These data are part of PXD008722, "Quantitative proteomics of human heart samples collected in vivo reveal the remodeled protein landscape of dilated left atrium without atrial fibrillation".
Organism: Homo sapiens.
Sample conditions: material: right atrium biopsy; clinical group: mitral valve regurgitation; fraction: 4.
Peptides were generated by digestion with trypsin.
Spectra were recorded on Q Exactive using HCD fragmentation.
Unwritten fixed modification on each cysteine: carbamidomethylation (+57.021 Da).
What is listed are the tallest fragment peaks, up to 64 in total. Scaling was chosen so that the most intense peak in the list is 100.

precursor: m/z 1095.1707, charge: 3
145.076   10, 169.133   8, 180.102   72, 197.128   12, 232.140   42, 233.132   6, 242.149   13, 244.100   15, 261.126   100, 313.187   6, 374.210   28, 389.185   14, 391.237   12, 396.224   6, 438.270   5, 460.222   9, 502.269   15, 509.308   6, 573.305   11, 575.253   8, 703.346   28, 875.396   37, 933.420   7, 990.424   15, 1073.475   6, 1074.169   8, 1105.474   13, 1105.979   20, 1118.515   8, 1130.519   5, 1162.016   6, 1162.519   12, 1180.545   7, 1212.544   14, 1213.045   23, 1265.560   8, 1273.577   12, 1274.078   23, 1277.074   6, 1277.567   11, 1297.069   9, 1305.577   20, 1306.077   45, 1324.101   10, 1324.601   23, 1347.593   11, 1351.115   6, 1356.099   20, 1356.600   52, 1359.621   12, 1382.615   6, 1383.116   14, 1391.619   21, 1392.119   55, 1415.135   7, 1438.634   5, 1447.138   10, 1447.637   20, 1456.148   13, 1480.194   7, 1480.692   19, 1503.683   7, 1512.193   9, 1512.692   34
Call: IM[+15.9949]LQATGETITEDDIEELM[+15.9949]KDGDKNNDGR (99%)
PTMs: oxidation on M2 and oxidation on M19; Formula: C132H219N37O56S2; Precursor error: +1.1 ppm; Share of listed intensity explained: 81%; Protein's organism: Homo sapiens; Observed mass: 3282.490 Da; Order taken from the database: I1-M2, T11-L18, G22-D23, N25-D27, G28-R29
Peak annotations: 261.126 b2; 1392.119 y25(2+) M+1; 1356.600 y24(2+) M+1; 1306.077 y23(2+) M+1; 232.140 y2; 875.396 y8; 703.346 y6; 374.210 b3; 1274.078 y23-CH4SO(2+) M+1; 1324.601 y24-CH4SO(2+) M+1; 1213.045 y21(2+) M+1; 1391.619 y25(2+); 1447.637 y26-NH3(2+) M+1; 1356.099 y24(2+); 1305.577 y23(2+); 1105.979 y19(2+) M+1; 1480.692 y27-CH4SO(2+) M+1; 990.424 y9; 502.269 b4; 1383.116 y25-NH3(2+); 389.185 internal M[+15.9949]LQ; 1212.544 y21(2+); 242.149 internal LQ; 1105.474 y19(2+); 1162.519 y20(2+) M+1; 1359.621 y25-CH4SO(2+); 197.128 b2-CH4SO; 1273.577 y23-CH4SO(2+); 1277.567 y22(2+) M+1; 1347.593 y24-NH3(2+); 573.305 b5; 1447.138 y26-NH3(2+); 1324.101 y24-CH4SO(2+); 1297.069 y23-NH3(2+); 1512.193 y27(2+); 460.222 internal M[+15.9949]LQA; 1265.560 y11; 1118.515 y10; 575.253 y5; 1180.545 y21-CH4SO(2+); 1480.194 y27-CH4SO(2+); 1503.683 y27-NH3(2+); 1073.475 y19-CH4SO(2+); 313.187 internal LQA; 509.308 b5-CH4SO; 1277.074 y22(2+); 1382.615 y25-H2O(2+); 1162.016 y20(2+); 233.132 a2; 438.270 b4-CH4SO